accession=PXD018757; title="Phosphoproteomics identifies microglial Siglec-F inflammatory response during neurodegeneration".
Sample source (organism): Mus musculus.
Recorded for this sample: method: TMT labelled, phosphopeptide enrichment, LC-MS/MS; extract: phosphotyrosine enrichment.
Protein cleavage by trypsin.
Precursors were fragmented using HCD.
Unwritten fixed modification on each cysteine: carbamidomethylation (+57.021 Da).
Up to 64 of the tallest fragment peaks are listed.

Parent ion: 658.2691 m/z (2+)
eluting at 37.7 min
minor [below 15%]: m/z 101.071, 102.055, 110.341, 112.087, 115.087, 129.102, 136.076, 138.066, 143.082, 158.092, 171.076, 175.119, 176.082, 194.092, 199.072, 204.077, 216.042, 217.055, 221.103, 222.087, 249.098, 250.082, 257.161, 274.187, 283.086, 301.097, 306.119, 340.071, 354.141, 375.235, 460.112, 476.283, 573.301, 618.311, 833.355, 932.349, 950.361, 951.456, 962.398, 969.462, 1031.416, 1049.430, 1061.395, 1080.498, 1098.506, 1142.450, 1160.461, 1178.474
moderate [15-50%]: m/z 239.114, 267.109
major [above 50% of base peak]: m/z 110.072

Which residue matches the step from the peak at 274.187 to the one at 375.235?
The spacing of 101.048 matches threonine (T), whose residue mass is 101.048.

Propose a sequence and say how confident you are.
HESEY(+79.97)NTTRV
ID confidence: confident

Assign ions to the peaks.
274.19  y2
375.24  y3
476.28  y4
833.36  y6
962.40  y7
1049.43  y8
1178.47  y9
267.11  b2
354.14  b3
257.16  y2-NH3
573.30  y5-NH3
1031.42  y8-H2O
1160.46  y9-H2O
249.10  b2-H2O
239.11  a2
460.11  int(SEY(+79.97))
102.06  E immonium
110.07  H immonium
112.09  R-NH3 immonium
136.08  Y immonium
216.04  Y(ph) immonium

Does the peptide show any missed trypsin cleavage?
1 left uncut: after R9.